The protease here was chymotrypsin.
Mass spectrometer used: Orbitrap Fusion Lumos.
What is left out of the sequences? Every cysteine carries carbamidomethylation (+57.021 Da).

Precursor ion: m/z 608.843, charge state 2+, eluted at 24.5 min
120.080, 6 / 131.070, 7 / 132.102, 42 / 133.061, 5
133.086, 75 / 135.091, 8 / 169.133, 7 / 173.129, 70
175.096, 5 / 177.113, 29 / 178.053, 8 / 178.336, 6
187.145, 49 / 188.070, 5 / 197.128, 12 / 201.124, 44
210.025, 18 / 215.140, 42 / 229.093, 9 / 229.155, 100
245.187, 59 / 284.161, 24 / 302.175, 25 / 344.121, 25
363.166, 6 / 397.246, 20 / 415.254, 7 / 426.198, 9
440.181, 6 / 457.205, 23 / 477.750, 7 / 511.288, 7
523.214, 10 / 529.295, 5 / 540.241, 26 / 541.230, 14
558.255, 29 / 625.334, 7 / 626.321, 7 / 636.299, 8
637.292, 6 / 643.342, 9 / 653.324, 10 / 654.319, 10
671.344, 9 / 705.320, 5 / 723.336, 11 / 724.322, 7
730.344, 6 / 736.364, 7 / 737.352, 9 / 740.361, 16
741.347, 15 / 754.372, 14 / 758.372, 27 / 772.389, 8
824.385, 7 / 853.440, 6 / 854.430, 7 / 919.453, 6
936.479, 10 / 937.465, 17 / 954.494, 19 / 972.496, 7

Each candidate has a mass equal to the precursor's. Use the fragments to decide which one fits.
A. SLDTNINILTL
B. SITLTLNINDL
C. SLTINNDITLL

C, SLTINNDITLL.

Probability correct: 99%
Marked peaks: y1 132.102, a2 173.129, b2 201.124, y2 245.187, b3-18 284.161, b3 302.175, NND internal 344.121, b4-18 397.246, b4 415.254, INND internal 457.205, b5-18 511.288, b5 529.295, b6-18 625.334, b6-17 626.321, b6 643.342, b7-18 740.361, b7-17 741.347, b7 758.372, b8-18 853.440, b8-17 854.430, b9-18 954.494, b9 972.496